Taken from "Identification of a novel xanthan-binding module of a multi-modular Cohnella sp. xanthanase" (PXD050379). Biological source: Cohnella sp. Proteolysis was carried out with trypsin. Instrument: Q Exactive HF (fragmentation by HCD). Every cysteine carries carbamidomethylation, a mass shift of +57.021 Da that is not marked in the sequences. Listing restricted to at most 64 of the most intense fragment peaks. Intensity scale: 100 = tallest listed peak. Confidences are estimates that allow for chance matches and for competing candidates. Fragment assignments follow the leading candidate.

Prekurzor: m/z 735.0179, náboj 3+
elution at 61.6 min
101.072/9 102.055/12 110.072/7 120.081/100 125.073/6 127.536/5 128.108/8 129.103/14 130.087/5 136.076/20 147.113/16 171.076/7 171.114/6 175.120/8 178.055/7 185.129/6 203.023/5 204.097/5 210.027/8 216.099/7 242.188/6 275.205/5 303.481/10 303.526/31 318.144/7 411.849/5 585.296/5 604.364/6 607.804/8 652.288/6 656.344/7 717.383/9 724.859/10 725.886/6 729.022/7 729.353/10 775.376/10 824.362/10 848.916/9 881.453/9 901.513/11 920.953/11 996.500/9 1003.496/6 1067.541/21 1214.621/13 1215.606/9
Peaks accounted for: 120.081 -> immonium F, 1067.541 -> y9, 147.113 -> y1, 129.103 -> y1-H2O, 1214.621 -> y10, 102.055 -> immonium E, 920.953 -> y16++, 724.859 -> y12++, 824.362 -> b8-H2O, 775.376 -> y13++, 729.353 -> prec-NH3+++, 996.500 -> y8, 101.072 -> a1, 848.916 -> y14++, 607.804 -> y10++, 216.099 -> b2, 729.022 -> prec-H2O+++, 604.364 -> y5, 242.188 -> int LK, 130.087 -> y1-NH3, 275.205 -> y2
Candidate: QSFGSFTSFFADSW[+3.9949]SELKK
Conf.: good
Runners-up: none in contention
Calculated monoisotopic mass: 2202.0269 Da
Precursor mass error: +2.2 ppm
Intensity explained: 57%
From protein: Protein translocase subunit SecE (secE, A0ABT6T950)
Protein positions: 9-27
Measured neutral mass: 2202.032 Da